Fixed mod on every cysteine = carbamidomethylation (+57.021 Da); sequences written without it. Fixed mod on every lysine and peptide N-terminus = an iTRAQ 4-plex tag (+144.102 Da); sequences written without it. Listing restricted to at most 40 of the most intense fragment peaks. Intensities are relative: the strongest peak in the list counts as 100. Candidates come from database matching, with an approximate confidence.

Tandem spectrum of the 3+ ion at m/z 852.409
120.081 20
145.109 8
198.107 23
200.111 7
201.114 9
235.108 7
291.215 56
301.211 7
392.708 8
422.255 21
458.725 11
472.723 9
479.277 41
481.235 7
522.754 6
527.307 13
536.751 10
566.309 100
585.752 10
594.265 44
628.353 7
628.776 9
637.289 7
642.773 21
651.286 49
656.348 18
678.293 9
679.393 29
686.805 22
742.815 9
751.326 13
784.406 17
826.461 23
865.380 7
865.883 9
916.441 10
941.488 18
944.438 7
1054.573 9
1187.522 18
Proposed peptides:
#1 RPEEQCQDNAELDFISGMK, probability 99%
Molecular formula: C101[13C]6H171N29[15N]2O37S2
Bonds covered: 17 of 18
From protein: A-kinase anchor protein 4 (Akap4, Q60662)
Taxon: Mus musculus
Neutral mass: 2554.205 Da
Residues whose order the peaks leave open: P2-E3
Explained peaks:
120.081,immonium F
145.109,cleaved tag
291.215,y1
301.211,b1
392.708,b5++
422.255,y2
472.723,b6++
479.277,y3
527.307,b3
536.751,b7++
566.309,y4
585.752,b8-NH3++
594.265,b8++
628.353,a4
642.773,b9-NH3++
651.286,b9++
656.348,b4
678.293,b10-NH3++
679.393,y5
686.805,b10++
742.815,b11-NH3++
751.326,b11++
784.406,b5
826.461,y6
865.380,b13++
865.883,b13++ isotope
916.441,a6
941.488,y7
944.438,b6
1054.573,y8
1187.522,b8

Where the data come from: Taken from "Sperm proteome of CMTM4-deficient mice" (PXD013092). Sample species: Mus musculus. Conditions of this sample: material: sperm; itraq mix: Cmtm4 knockout and wild type. The digestion used trypsin. Data were collected on Q Exactive.